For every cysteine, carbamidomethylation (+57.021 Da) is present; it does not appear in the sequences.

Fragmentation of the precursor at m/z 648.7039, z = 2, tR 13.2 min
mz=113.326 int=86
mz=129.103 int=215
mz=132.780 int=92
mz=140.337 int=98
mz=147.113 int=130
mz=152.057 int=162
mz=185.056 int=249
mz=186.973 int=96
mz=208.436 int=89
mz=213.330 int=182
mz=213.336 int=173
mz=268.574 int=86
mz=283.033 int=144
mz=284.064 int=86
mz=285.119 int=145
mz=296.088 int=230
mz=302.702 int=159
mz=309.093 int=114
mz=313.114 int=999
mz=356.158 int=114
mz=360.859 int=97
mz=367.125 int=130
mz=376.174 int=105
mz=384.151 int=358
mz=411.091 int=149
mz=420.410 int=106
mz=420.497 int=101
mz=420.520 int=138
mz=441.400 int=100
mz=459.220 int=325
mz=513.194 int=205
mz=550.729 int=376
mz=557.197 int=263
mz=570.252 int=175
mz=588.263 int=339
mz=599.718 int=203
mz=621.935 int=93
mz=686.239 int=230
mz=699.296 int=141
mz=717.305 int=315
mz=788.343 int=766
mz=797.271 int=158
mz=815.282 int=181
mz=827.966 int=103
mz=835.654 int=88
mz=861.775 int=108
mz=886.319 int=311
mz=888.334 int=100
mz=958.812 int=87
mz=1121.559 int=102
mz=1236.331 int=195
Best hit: S[Phospho]DQAEEGGS[Phospho]EK
Confidence: 99%
PTMs: phosphorylation on S1 and phosphorylation on S9; Elemental formula: C43H71N13O29P2; Intensity explained: 57%; Bonds covered: 6 of 10; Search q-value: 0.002; Organism: Homo sapiens
Peak assignments:
129.103: y1-H2O
147.113: y1
185.056: b2-H3PO4
283.033: b2
313.114: b3-H3PO4
384.151: b4-H3PO4
411.091: b3
459.220: y5-H3PO4
513.194: b5-H3PO4
557.197: y5
588.263: y6-H3PO4
599.718: parent-H3PO4(2+)
686.239: y6
717.305: y7-H3PO4
788.343: y8-H3PO4
797.271: y7-H2O
815.282: y7
886.319: y8

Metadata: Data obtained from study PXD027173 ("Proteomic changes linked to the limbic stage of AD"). The sample derives from Homo sapiens. Conditions of this sample: material: brain tissue, CA1 field of hippocampus; clinical group: Alzheimer's disease (Braak stage III-IV); extract: Fe(III)-IMAC phosphopeptide enrichment. The protease here was trypsin. MS2 spectra: HCD, acquired on Q Exactive HF.